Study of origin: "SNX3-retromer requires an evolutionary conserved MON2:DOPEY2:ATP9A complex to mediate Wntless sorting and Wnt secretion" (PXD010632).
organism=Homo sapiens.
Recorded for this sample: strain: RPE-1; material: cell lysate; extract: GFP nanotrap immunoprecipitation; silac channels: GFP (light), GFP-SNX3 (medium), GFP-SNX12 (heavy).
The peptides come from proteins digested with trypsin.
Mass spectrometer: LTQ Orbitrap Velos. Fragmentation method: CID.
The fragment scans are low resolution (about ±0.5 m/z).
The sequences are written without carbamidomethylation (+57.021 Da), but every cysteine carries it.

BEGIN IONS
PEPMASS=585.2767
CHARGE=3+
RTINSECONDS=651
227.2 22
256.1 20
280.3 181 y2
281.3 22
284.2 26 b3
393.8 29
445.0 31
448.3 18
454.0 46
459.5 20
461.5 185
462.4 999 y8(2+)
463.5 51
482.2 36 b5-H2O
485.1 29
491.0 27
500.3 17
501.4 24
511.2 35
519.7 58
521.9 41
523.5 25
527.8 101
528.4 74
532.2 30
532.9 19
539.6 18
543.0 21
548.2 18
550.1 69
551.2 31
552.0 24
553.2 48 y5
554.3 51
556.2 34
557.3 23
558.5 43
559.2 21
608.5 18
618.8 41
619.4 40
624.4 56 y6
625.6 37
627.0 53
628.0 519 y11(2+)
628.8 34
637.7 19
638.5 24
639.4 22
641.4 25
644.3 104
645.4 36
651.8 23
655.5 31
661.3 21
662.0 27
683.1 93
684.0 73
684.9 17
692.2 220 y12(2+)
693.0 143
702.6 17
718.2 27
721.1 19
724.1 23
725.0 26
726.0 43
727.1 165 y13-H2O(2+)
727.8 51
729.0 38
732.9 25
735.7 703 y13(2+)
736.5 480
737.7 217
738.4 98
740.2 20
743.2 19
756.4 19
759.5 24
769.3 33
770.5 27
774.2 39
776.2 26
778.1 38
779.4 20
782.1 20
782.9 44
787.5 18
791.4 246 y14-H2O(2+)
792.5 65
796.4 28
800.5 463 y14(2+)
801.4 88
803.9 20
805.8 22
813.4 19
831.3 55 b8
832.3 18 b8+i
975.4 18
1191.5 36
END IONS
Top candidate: GPESESEDHR[+6.0201]ASGEVR[+6.0201], 0.99
Precursor mass error: +1.0 ppm
Source protein: DNA-dependent protein kinase catalytic subunit (PRKDC, P78527)
Location: 500-515
Organism: Homo sapiens
Residues whose order the peaks leave open: G1-P2, S6-D8, H9-R10, S12-E14, V15-R16